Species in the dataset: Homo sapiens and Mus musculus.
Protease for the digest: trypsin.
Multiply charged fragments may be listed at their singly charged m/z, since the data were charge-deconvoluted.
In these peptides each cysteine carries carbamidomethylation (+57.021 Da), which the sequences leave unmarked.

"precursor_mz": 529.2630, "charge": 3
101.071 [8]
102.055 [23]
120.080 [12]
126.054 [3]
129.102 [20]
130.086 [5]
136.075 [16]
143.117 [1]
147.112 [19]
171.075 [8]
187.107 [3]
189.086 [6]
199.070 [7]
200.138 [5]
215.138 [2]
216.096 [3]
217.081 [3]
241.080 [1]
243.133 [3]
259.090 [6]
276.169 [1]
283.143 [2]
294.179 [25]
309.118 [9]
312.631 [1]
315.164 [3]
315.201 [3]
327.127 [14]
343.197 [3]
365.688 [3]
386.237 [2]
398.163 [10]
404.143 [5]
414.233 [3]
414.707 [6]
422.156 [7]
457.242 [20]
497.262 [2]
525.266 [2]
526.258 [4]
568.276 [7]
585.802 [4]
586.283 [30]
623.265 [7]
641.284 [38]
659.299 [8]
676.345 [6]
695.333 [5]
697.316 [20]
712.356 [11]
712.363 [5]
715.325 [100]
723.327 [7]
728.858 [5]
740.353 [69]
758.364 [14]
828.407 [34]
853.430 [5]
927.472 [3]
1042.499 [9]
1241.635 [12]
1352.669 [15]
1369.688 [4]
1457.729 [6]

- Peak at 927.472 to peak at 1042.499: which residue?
  The step is 115.027; aspartate (D) has residue mass 115.027 and matches it.

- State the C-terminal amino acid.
  Lysine (K).

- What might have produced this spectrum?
  1. ESQAKDVIEEYFK, probability 99%

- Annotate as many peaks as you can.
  {"101.071": "Imm-Q", "102.055": "a1", "120.080": "Imm-F", "129.102": "y1-H2O", "130.086": "y1-NH3", "136.075": "Imm-Y", "147.112": "y1", "189.086": "a2", "199.070": "b2-H2O", "200.138": "int. AK", "215.138": "int. IE-CO", "216.096": "int. SQ", "217.081": "b2", "241.080": "int. EE-H2O", "243.133": "int. IE", "259.090": "int. EE", "276.169": "y2-H2O", "294.179": "y2", "315.164": "int. AKD", "327.127": "b3-H2O", "343.197": "int. KDV", "398.163": "b4-H2O", "404.143": "int. EEY-H2O", "414.233": "int. AKDV", "414.707": "y6 2+", "422.156": "int. EEY", "457.242": "y3", "526.258": "b5-H2O", "568.276": "y4-H2O", "585.802": "y9 2+", "586.283": "y4", "641.284": "b6-H2O", "659.299": "b6", "676.345": "y11-H2O 2+", "697.316": "y5-H2O", "715.325": "y5", "728.858": "y12 2+", "740.353": "b7-H2O", "758.364": "b7", "828.407": "y6", "853.430": "b8-H2O", "927.472": "y7", "1042.499": "y8", "1241.635": "y10", "1352.669": "y11-NH3", "1369.688": "y11"}